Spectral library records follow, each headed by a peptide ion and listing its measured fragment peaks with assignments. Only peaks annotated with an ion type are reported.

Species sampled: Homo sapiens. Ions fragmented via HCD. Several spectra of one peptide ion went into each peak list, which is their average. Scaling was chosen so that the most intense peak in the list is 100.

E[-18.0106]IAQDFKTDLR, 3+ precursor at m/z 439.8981
101.071, 3 Imm-Q
120.081, 11 Imm-F
158.093, 2 y1-NH3
175.119, 12 y1
197.129, 66 a2
200.104, 10 int AQ
225.124, 4 b2
244.093, 5 int QD
271.177, 3 y2-NH3
276.171, 6 int FK
288.204, 100 y2
296.162, 4 b3
308.177, 2 y5-NH3++
313.188, 2 int IAQ
315.131, 9 int AQD
316.691, 7 y5++
345.177, 3 int KTD
381.220, 2 y6-H2O++
390.225, 11 y6++
403.231, 8 y3
447.739, 10 y7++
486.269, 2 y4-H2O
492.247, 4 int DFKT
502.763, 8 y8-H2O++
503.256, 21 y8-NH3++
504.281, 29 y4
511.767, 3 y8++
547.287, 12 y9++
632.375, 18 y5
779.444, 11 y6
894.471, 14 y7
Conf.: 99%

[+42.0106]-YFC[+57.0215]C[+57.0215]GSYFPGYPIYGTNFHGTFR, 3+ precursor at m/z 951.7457
120.081, 20 Imm-F
133.043, 18 Imm-C(cam)
136.076, 58 Imm-Y
155.082, 20 int PG
175.119, 10 y1
178.087, 62 a1
183.150, 26 int PI-CO
211.145, 14 int PI
287.082, 10 int C[+57.0215]GS-H2O
302.151, 8 int FPG
305.092, 8 int C[+57.0215]GS
318.145, 36 int PGY
321.069, 12 int C[+57.0215]C[+57.0215]
325.155, 79 a2
335.139, 40 b2-H2O
353.150, 41 b2
374.208, 10 int YPI
378.090, 11 int C[+57.0215]C[+57.0215]G
415.198, 7 int PGYP
465.122, 9 int C[+57.0215]C[+57.0215]GS
465.214, 8 int YFPG
480.257, 25 y4
485.185, 8 a3
513.181, 40 b3
528.283, 11 int PGYPI
600.284, 30 y10++
617.316, 22 y5
691.345, 9 int PGYPIY
696.845, 9 y12-NH3++
705.353, 100 y12++
730.235, 10 b5
764.387, 11 y6
786.883, 16 y13++
799.255, 32 b6-H2O
817.266, 11 b6
855.415, 10 y15-NH3++
863.922, 98 y15++
878.429, 13 y7
937.457, 34 y16++
962.320, 18 b7-H2O
979.476, 14 y8
1036.498, 61 y9
1199.560, 59 y10
1312.647, 11 y11
1409.698, 90 y12
1726.832, 10 y15
Conf.: 99%

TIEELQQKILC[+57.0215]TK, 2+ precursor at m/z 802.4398
101.071, 3 Imm-Q
129.102, 15 y1-H2O
130.086, 6 y1-NH3
133.043, 8 Imm-C(cam)
147.113, 15 y1
187.144, 100 a2
197.128, 6 b2-H2O
215.139, 51 b2
230.150, 3 y2-H2O
242.150, 7 int LQ
243.134, 21 int IE
248.161, 29 y2
259.092, 15 int EE
344.182, 20 b3
372.176, 7 int IEE
408.191, 34 y3
455.214, 3 b4-H2O
473.224, 29 b4
521.275, 30 y4
566.332, 8 y9++
568.298, 4 b5-H2O
630.853, 9 y10++
634.359, 18 y5
686.368, 7 y11-H2O++
686.872, 9 y11-H2O++ isotope
695.376, 13 y11++
762.456, 20 y6
793.934, 6 parent-NH3++
873.490, 6 y7-NH3
890.513, 19 y7
1001.551, 7 y8-NH3
1018.572, 15 y8
1083.606, 10 b9
1131.658, 10 y9
1132.658, 10 y9 isotope
1260.696, 5 y10
1261.703, 6 y10 isotope
1372.720, 3 y11-NH3
1389.736, 10 y11
1390.736, 14 y11 isotope
Conf.: 99%

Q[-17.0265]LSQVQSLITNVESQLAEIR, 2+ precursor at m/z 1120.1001
101.071, 3 Imm-Q
175.119, 29 y1
197.129, 4 a2
198.088, 17 int SQ-H2O
216.098, 29 int SQ
225.124, 3 b2
228.135, 5 int QV
288.204, 35 y2
294.146, 3 b3-H2O
297.157, 4 int SQV-H2O
311.172, 10 int LSQ-H2O
312.156, 8 b3
315.168, 7 int SQV
329.183, 14 int LSQ
356.194, 3 int QVQ
412.221, 6 a4
417.247, 27 y3
422.204, 32 b4-H2O
440.215, 73 b4
442.267, 3 int QSLI
443.226, 3 int SQVQ
488.284, 22 y4
511.289, 30 a5
521.273, 5 b5-H2O
522.257, 4 b5-NH3
539.284, 100 b5
601.368, 16 y5
667.343, 16 b6
729.428, 9 y6
736.365, 34 b7-H2O
754.375, 26 b7
816.460, 27 y7
849.450, 18 b8-H2O
867.456, 4 b8
945.503, 34 y8
980.541, 5 b9
1044.572, 18 y9
1081.594, 3 b10
1141.589, 3 y10-NH3
1158.615, 26 y10
1241.653, 3 y11-H2O
1242.637, 5 y11-NH3
1259.663, 74 y11
1294.709, 8 b12
1355.721, 3 y12-NH3
1372.747, 41 y12
1485.833, 9 y13
1572.862, 13 y14
1700.915, 3 y15
Conf.: 99%